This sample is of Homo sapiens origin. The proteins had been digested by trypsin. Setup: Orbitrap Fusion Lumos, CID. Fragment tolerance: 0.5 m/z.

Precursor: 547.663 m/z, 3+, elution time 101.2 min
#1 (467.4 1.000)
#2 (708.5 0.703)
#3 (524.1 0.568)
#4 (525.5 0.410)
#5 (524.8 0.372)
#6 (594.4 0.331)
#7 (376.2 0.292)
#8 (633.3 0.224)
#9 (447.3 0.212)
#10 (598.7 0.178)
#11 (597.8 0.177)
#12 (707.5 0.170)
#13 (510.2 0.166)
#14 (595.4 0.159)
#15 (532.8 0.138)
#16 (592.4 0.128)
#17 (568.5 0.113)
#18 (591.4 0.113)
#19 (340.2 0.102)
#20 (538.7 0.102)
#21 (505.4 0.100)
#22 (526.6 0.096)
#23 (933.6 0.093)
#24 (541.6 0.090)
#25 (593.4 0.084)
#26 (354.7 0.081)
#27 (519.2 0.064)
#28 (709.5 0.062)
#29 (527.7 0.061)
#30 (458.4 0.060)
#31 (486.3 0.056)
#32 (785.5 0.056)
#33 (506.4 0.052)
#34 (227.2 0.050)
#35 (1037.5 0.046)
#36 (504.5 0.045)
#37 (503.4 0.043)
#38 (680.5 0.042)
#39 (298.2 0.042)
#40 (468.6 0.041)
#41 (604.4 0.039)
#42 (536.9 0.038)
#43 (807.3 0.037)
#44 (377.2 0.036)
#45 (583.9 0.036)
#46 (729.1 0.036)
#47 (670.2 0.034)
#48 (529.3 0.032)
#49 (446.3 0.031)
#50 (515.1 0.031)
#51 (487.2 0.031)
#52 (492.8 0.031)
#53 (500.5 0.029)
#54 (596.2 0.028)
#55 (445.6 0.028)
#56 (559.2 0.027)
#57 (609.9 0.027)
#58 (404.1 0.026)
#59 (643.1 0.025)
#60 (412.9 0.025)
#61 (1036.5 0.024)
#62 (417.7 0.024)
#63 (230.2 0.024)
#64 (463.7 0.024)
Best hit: [TMT6plex]-EVHLPEIFAK[TMT6plex]
Confidence: 0.99
PTMs: a TMT 6/10/11-plex tag on the N-terminus and a TMT 6/10/11-plex tag on K10; Molecular formula: C72[13C]8H127N15[15N]2O19; Share of listed intensity explained: 48%; Backbone bonds with an ion: 6 of 9; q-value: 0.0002; Protein match: Kelch repeat and BTB domain-containing protein 8 (KBTBD8, Q8NFY9); Protein positions: 229-238; Protein's organism: Homo sapiens; Residues the ladder does not order: E1-V2, H3-L4, P5-E6
Identified fragments: y(1) +K[TMT6plex] at 376.2, y(2) +A at 447.3, y(3) +F at 594.4, y(4) +I at 707.5, y(6) +PE at 933.6, y(6)(2+) at 467.4, y(8)(2+) +HL at 592.4, b(4) at 708.5, b(7)(2+) +PEI at 524.8, b(8)(2+) +F at 597.8, b(4)(2+) or y(4)(2+) at 354.7, y(1) iso1 at 377.2, b(4) iso1 at 709.5